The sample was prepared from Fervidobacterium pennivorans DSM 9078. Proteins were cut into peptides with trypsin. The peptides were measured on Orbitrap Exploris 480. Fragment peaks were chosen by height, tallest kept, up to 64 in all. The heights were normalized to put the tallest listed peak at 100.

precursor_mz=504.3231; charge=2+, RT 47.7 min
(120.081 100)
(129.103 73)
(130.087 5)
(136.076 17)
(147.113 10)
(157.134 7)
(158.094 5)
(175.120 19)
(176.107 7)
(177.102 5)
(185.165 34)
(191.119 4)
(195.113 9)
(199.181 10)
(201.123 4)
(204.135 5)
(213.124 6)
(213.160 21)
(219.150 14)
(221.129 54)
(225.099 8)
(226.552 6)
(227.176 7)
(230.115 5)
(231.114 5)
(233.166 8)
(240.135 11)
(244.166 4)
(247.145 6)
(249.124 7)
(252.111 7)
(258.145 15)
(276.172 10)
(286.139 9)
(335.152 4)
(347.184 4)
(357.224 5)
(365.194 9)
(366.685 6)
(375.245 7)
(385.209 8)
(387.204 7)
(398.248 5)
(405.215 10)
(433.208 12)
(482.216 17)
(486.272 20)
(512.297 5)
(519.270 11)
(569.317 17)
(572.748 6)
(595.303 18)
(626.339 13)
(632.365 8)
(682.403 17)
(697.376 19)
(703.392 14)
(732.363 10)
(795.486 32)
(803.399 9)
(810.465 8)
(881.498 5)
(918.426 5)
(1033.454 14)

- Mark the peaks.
  y1 +R: 175.12
y5: 569.32
y6 +L: 682.40
y7 +L: 795.49
y7++: 398.25
b2 +VI: 213.16
y1-NH3: 158.09
a2: 185.17

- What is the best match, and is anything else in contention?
  VILLSHLGR 98%

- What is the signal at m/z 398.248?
  That's y7++ at m/z 398.248, in other words the last 7 residues (LLSHLGR), charge 2+.